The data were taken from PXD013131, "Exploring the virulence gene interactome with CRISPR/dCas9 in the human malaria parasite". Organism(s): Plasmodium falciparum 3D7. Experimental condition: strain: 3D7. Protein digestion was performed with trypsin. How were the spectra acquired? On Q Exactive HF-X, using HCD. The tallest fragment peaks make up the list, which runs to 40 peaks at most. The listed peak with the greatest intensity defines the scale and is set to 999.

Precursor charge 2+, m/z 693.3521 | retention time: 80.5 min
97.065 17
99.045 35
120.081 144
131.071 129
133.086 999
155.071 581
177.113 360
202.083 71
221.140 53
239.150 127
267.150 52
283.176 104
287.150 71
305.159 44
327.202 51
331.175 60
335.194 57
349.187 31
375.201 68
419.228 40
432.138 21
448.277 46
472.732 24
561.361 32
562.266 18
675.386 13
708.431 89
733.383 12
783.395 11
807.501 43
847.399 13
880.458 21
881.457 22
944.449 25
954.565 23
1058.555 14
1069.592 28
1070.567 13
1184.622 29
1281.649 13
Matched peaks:
120.081 → immonium F
202.083 → b2+
335.194 → y3+
432.138 → b4+
448.277 → y4+
561.361 → y5+
708.431 → y6+
807.501 → y7+
954.565 → y8+
1069.592 → y9+
1184.622 → y10+
Possible sequences:
1. NSDDFVFLLSTK (confidence 0.99)
PTMs: none | Formula: C63H96N14O21 | Mass error: +1.6 ppm | Intensity explained: 16% | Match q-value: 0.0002 | From protein: Chromodomain-helicase-DNA-binding protein 1 homolog, putative (PF3D7_1023900, Q8IJG6) | Position in protein: 1679-1690 | Taxon: Plasmodium falciparum | Observed mass: 1384.690 Da | Order not shown by the fragments: N1-S2, S10-K12